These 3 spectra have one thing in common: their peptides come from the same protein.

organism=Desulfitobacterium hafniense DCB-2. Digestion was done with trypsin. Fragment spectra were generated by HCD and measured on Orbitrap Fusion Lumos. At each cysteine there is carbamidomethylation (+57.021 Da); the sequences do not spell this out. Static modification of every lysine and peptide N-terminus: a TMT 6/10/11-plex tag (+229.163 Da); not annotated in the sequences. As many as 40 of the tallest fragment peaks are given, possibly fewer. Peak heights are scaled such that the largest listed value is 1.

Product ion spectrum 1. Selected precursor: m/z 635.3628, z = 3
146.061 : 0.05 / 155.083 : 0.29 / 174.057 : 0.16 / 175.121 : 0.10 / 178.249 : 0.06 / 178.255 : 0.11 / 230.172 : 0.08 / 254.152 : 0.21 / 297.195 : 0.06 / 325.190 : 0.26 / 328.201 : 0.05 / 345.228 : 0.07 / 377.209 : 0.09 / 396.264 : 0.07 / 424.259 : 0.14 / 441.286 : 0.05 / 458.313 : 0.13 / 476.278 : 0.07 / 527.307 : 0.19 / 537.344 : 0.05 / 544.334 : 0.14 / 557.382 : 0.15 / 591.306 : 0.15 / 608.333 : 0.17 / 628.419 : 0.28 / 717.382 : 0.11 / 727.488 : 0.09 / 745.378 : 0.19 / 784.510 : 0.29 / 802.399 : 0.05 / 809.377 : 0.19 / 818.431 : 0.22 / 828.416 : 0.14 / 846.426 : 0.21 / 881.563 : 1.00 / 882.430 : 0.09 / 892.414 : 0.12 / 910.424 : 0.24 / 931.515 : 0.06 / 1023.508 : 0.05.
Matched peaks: 881.563 (y9), 155.083 (int(PG)), 784.510 (y8), 628.419 (y6), 325.190 (int(PGVA)), 910.424 (b5), 846.426 (b5-CH4SO), 254.152 (int(PGV)), 745.378 (b4-CH4SO), 527.307 (b3-CH4SO), 809.377 (b4), 591.306 (b3), 557.382 (y5), 424.259 (int(PGVAV)), 458.313 (y4), 892.414 (b5-H2O), 175.121 (y1), 882.430 (a5), 377.209 (b1), 727.488 (y7), 230.172 (whole tag), 345.228 (y3), 476.278 (b2), 328.201 (y3-NH3), 1023.508 (b6), 537.344 (int(PGVAVI)), 441.286 (y9++)
Interpretation: M[Oxidation]VDW[Dioxidation]TIPGVAVILGR [0.90]

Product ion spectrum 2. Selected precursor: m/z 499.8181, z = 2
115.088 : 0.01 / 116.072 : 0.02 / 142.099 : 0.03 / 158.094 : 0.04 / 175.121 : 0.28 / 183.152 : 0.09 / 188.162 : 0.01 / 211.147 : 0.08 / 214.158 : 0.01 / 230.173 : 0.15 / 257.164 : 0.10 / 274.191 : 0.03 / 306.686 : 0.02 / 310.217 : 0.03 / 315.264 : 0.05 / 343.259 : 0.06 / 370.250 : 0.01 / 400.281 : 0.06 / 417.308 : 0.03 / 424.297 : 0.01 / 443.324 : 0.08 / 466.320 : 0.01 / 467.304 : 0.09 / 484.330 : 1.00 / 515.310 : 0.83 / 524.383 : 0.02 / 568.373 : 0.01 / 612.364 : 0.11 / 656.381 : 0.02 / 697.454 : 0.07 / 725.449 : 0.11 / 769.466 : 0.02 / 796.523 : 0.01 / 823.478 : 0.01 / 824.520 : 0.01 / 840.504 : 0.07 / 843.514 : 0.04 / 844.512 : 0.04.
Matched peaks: 484.330 (y4), 515.310 (b3), 175.121 (y1), 230.173 (whole tag), 612.364 (b4), 725.449 (b5), 257.164 (y2-NH3), 467.304 (y4-NH3), 183.152 (int(PI-CO)), 211.147 (int(PI)), 697.454 (a5), 400.281 (b2), 343.259 (b1), 315.264 (a1), 158.094 (y1-NH3), 310.217 (int(PIV)), 274.191 (y2), 656.381 (y6), 466.320 (y4-H2O), 370.250 (y3-NH3), 824.520 (b6), 796.523 (a6)
Interpretation: LGDPIVR [0.99]

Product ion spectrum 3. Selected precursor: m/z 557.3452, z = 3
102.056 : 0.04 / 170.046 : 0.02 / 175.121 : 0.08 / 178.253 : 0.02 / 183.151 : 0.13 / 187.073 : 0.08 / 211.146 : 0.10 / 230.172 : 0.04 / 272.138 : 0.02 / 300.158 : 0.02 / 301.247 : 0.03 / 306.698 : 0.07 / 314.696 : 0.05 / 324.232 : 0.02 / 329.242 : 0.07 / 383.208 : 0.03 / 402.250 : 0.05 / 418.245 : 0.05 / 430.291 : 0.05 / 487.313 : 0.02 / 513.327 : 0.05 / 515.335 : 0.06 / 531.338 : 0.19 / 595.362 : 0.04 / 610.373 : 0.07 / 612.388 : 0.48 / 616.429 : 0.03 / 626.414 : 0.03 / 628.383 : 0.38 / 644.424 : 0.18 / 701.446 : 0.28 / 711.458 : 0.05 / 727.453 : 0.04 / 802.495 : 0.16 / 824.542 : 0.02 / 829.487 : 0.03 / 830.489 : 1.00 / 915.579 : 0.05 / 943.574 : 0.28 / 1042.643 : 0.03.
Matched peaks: 830.489 (b6), 628.383 (y5), 701.446 (b5), 943.574 (b7), 531.338 (b3), 644.424 (b4), 802.495 (a6), 187.073 (int(GE)), 175.121 (y1), 329.242 (b1), 515.335 (y4), 314.696 (y5++), 402.250 (y3), 513.327 (b3-H2O), 430.291 (b2), 915.579 (a7), 102.056 (E immonium), 230.172 (whole tag), 727.453 (y6), 1042.643 (b8), 626.414 (b4-H2O), 616.429 (a4), 301.247 (a1), 300.158 (int(LGE)), 272.138 (y2-NH3)
Interpretation: VTTLGELVP[Oxidation]LLNR [0.90]

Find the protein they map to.
CO-methylating acetyl-CoA synthase (Dhaf_2797, B8FXA2).

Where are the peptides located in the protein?
VTTLGELVPLLNR (73-85), LGDPIVR (133-139), MVDWTIPGVAVILGR (145-159).

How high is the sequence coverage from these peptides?
5% of the sequence (35 out of 726 residues).